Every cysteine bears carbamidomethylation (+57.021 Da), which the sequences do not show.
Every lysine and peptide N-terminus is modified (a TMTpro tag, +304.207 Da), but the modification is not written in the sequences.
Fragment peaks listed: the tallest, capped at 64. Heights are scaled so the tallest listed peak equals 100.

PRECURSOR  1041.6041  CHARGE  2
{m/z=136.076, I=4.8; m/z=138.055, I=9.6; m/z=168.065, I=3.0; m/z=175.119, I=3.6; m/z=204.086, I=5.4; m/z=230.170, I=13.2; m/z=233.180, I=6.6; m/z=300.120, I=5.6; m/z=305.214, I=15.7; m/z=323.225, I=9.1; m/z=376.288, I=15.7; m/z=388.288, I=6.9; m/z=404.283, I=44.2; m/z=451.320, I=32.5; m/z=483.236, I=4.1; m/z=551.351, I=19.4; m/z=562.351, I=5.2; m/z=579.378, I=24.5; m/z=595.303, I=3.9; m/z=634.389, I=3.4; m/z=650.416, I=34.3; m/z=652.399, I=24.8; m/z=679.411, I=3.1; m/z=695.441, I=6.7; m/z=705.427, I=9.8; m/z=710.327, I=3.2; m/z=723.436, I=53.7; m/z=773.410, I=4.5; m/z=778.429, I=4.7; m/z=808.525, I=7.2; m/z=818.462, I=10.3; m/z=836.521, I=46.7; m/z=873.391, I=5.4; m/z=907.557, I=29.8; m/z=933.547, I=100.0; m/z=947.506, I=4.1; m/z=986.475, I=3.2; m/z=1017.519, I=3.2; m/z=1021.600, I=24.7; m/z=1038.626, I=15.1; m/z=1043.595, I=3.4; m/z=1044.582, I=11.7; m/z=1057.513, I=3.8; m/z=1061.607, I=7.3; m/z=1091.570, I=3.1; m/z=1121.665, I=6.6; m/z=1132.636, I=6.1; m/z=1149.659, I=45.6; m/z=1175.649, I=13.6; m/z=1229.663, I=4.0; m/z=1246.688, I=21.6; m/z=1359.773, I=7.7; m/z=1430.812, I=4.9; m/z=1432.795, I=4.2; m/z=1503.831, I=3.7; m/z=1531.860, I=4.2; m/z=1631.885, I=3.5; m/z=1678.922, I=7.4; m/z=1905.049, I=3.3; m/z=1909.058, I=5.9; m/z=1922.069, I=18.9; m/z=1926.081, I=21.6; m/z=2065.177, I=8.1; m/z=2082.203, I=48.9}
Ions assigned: 305.214 whole tag, 376.288 a1+, 404.283 b1+, 451.320 y1+, 483.236 QPWA internal, 551.351 b2+, 562.351 y2-NH3+, 579.378 y2+, 634.389 b3-H2O+, 650.416 y3+, 652.399 b3+, 695.441 a4+, 705.427 b4-H2O+, 723.436 b4+, 808.525 a5+, 836.521 b5+, 907.557 b6+, 933.547 y5+, 1021.600 b7+, 1044.582 y6-NH3+, 1061.607 y6+, 1121.665 a8+, 1132.636 b8-NH3+, 1149.659 b8+, 1175.649 y7+, 1359.773 y9+, 1430.812 y10+, 1432.795 b10+, 1503.831 b11+, 1531.860 y11+, 1631.885 b12+, 1678.922 y12+, 2082.203 parent+
Possible peptides: {"VFTAIANQPWAQK": "very strong"}
PTMs: only the fixed ones
Calculated mass: 2081.1919 Da
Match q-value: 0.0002
Precursor neutral mass: 2081.194 Da
Residues whose order the peaks leave open: P9-W10

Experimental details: organism=Rattus norvegicus. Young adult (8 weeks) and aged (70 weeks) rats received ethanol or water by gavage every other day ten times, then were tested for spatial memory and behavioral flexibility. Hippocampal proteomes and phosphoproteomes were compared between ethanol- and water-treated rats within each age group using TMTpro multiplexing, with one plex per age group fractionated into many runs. Conditions of this sample: material: hippocampus; time: young adult (8 weeks old at start); tmt mix: ethanol gavage and water gavage rats; fraction: 24. The enzyme used for digestion was trypsin. The experiment used Q Exactive HF as its mass spectrometer.